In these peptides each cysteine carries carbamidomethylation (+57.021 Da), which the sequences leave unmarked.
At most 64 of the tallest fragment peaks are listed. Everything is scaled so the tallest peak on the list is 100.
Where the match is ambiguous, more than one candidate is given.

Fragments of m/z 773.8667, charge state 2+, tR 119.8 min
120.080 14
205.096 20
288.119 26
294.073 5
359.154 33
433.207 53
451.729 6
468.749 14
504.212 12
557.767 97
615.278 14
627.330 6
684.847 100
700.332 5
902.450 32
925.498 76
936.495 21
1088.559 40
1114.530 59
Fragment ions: 294.073 = y2 +DC; 504.212 = y4 +PL; 902.450 = y7 +KRN; 451.729 = y7++; 1114.530 = y9 +PD; 557.767 = y9++; 615.278 = y10++ +D; 700.332 = y12++ +GI; 205.096 = b2 +FG; 433.207 = b4 +ID; 627.330 = b11++; 684.847 = b12++ +D; 120.080 = imm(F)
Leading candidate: FGIDPDKRNPLDC (confidence 99%)
Modified residues: only the fixed ones
Calculated monoisotopic mass: 1545.7246 Da
Bond coverage: 8 of 12
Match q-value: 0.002
From protein: Pyruvate dehydrogenase E1 component (aceE, Q88QZ5)
Protein positions: 869-881
Species: Pseudomonas putida
Measured neutral mass: 1545.719 Da

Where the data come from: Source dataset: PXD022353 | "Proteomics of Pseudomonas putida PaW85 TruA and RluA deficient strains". Sample species: Pseudomonas putida KT2440. Sample conditions: strain: PaW85 (KT2440 isogenic); material: whole cells; genotype: wild type; medium: M9 glucose + casamino acids; time: mid-log phase. Protease for the digest: trypsin. For these measurements the instrument was LTQ Orbitrap XL.